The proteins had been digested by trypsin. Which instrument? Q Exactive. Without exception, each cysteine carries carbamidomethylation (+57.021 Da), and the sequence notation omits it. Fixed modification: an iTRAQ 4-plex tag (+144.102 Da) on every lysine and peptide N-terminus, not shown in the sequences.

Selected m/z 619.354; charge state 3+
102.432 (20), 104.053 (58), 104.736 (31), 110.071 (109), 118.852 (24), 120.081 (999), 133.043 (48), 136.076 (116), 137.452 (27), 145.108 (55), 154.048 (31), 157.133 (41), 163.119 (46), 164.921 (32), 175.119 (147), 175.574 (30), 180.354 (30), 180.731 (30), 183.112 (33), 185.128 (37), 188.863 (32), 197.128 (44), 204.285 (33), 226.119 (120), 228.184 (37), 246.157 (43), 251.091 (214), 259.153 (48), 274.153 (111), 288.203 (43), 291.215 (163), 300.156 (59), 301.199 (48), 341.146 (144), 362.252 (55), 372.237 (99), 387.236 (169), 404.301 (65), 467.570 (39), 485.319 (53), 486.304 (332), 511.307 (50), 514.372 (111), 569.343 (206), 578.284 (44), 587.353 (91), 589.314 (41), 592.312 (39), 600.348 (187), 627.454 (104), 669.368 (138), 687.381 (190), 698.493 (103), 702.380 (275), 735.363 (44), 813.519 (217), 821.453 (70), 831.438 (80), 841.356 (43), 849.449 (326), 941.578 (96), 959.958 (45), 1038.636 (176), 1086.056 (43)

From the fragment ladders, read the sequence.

Neutral precursor mass: 1855.040 Da, from m/z 619.354 at charge 3+.

y series (read from the C-terminus; start 19.018, water plus a proton):
y1 175.119: +156.101 = R
y2 288.203: +113.084 = L/I
y4 514.372: +226.169 = a gap consistent with L/I + L/I
y5 627.454: +113.082 = L/I
y6 698.493: +71.039 = A
y7 813.519: +115.026 = D
y8 941.578: +128.059 = Q
y9 1038.636: +97.058 = P
From the last y ion up to MH+: 817.41 = a gap, not read here

b series read N-terminus first; origin at a proton (1.007):
b1 259.153: +258.146 = N with the terminal +144.10
b2 372.237: +113.084 = L/I
b3 485.319: +113.082 = L/I
b4 600.348: +115.029 = D
b5 687.381: +87.033 = S

Across the two ladders, b 687.381 to the complement of y 1038.636: 131.04 = M

These steps get as far as NLLDSMPQDAL(226.169 Da)LR, leaving the gaps open. Mass does not tell L from I, so L stands for either.

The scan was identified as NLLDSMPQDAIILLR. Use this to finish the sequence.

IL accounts for the 226.169 gap (calc. 226.168).
Whole peptide: calculated 1855.036 Da, measured 1855.040.

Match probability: 99%
Labelled peaks: 104.053 -> imm. M | 145.108 -> tag ion | 175.119 -> y1 | 259.153 -> b1 | 288.203 -> y2 | 300.156 -> DAI internal | 341.146 -> PQD internal | 372.237 -> b2 | 485.319 -> b3 | 511.307 -> y9-NH3^2+ | 514.372 -> y4 | 600.348 -> b4 | 627.454 -> y5 | 669.368 -> b5-H2O | 687.381 -> b5 | 698.493 -> y6 | 813.519 -> y7 | 941.578 -> y8 | 1038.636 -> y9